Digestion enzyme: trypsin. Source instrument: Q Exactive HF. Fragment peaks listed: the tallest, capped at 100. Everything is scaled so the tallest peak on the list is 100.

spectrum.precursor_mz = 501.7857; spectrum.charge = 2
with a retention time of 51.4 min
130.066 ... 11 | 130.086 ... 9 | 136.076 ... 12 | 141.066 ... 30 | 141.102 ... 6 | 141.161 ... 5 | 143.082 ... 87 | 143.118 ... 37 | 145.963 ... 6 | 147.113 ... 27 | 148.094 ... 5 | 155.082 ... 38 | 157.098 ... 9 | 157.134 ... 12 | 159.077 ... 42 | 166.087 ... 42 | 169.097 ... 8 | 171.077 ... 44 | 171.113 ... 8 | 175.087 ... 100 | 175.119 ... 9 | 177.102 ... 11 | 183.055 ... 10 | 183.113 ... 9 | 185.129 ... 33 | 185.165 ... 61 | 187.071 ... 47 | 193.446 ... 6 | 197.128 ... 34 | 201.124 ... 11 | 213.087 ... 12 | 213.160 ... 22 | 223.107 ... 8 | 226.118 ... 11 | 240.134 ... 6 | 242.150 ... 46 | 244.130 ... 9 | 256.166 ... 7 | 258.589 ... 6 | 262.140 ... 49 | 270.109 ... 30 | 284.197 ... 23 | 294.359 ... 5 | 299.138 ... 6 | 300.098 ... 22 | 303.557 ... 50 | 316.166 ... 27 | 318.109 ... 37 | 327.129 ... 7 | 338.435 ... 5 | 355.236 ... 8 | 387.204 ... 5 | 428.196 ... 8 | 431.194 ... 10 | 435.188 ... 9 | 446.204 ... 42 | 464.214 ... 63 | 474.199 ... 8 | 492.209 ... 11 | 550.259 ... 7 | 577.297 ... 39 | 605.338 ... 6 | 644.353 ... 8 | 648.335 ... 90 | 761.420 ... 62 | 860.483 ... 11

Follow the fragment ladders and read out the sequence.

In neutral form, the 2+ precursor at m/z 501.7857 has a mass of 1001.557 Da.

Starting from water plus a proton (19.018), the y series reads from the C-terminus:
y1 147.113: +128.095 = K
y2 262.140: +115.027 = D
y? 464.214: +202.074 = a gap that could be A + M, or D + S
y? 577.297: +113.083 = L/I
y? 648.335: +71.038 = A
y? 761.420: +113.085 = L/I
y? 860.483: +99.063 = V
Between the last y ion and the whole peptide (MH+): 142.08 = perhaps A + A

From the N-terminus, the b series, with one proton (1.007) as its origin:
b2 143.082: +142.075 = perhaps A + A
b3 242.150: +99.068 = V
b4 355.236: +113.086 = L/I

These steps get as far as [142.075 Da]VLAL[202.074 Da]DK, leaving the gaps open. L is written for L/I.

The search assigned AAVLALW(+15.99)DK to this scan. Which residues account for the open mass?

142.075 Da is AA, whose residues add up to 142.074.
202.074 Da is W(+15.99), whose residues add up to 202.074.
The peptide's calculated mass is 1001.555 Da.

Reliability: 90%
What each peak is: y1 at 147.113; y2 at 262.140; y3 at 464.214; y4 at 577.297; y5 at 648.335; y6 at 761.420; y7 at 860.483; b2 at 143.082; b3 at 242.150; b4 at 355.236; y1-NH3 at 130.086; y2-H2O at 244.130; y3-H2O at 446.204; internal AVL at 284.197; internal ALW(+15.99) at 387.204; internal LW(+15.99)D at 431.194